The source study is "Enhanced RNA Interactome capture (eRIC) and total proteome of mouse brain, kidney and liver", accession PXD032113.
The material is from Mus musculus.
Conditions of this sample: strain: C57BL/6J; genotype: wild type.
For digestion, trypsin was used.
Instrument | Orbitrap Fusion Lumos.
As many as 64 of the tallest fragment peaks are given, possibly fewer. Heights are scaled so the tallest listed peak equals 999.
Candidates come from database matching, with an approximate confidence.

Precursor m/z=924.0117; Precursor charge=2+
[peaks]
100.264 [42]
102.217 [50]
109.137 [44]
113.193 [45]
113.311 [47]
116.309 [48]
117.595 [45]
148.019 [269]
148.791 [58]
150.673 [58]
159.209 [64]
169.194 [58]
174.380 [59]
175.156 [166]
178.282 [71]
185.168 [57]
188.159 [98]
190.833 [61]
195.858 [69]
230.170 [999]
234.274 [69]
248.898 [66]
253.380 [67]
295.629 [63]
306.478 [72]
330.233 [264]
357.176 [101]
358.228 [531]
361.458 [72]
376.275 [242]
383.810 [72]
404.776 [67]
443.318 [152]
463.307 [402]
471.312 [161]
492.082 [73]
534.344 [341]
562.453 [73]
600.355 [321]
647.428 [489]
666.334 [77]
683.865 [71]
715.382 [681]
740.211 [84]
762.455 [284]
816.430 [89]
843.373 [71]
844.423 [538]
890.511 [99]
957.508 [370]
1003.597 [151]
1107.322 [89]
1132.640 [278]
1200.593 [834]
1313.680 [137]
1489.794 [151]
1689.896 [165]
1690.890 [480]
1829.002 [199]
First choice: [TMT6plex]-QLEDELQDLASK[TMT6plex]
Assignment confidence: 0.99
PTMs: a TMT 6/10/11-plex tag on the N-terminus and a TMT 6/10/11-plex tag on K12
Mass error: -0.1 ppm
Share of listed intensity explained: 70%
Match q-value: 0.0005
Source protein: Serine/threonine-protein kinase MRCK beta (Cdc42bpb, Q7TT50)
Taxon: Mus musculus
Observed mass: 1846.009 Da
Peak labels: 376.28: y1 | 463.31: y2 | 534.34: y3 | 647.43: y4 | 762.46: y5 | 890.51: y6 | 1003.60: y7 | 1132.64: y8 | 1489.79: y11 | 358.23: b1 | 471.31: b2 | 600.36: b3 | 715.38: b4 | 844.42: b5 | 957.51: b6 | 1200.59: b8 | 1313.68: b9 | 330.23: a1 | 443.32: a2 | 816.43: a5 | 357.18: LQD internal | 230.17: cleaved tag